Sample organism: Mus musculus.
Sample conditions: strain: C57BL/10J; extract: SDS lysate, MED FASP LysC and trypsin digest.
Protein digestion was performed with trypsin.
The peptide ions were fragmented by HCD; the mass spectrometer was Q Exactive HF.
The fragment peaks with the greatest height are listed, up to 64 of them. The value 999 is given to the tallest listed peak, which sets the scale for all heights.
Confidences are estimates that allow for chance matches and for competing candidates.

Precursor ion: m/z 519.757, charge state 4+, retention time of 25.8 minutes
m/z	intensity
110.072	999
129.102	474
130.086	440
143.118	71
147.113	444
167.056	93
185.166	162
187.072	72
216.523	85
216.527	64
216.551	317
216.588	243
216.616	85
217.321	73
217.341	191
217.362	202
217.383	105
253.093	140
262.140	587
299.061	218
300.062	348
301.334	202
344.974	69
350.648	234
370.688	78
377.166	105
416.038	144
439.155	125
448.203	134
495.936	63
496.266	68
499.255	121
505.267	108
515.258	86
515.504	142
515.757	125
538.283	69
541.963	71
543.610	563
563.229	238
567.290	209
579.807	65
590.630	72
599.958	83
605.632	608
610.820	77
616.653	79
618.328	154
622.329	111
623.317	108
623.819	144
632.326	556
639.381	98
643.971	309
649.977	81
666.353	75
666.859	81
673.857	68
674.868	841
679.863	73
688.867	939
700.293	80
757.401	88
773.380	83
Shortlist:
- RYLSAQREATSLHDAN[+0.9840]DK [probable]
Modified residues: deamidation on N16
Chemical formula: C86H138N28O32
Calculated mass: 2075.0032 Da
Matched intensity: 62%
Backbone bonds with an ion: 8 of 17
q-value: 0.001
Taxon: Mus musculus
Measured neutral mass: 2074.999 Da
Residues the ladder does not order: R1-A9, T10-S11
Fragment annotation:
immonium H	110.07
y1-H2O	129.10
y1-NH3	130.09
y1	147.11
int DA	187.07
int HD	253.09
y2	262.14
y6++	350.65
y3	377.17
int HDAN[+0.9840]	439.16
y4	448.20
b13+++	505.27
parent-H2O++++	515.26
parent-NH3++++	515.50
parent-NH3++++ iso1	515.76
b9++	538.28
b14+++	543.61
y5	563.23
b15+++	567.29
b10-H2O++	579.81
b16+++	605.63
b11-H2O++	623.32
b11-NH3++	623.82
b11++	632.33
b17+++	643.97
b12-H2O++	679.86
b12++	688.87
y6	700.29
b13++	757.40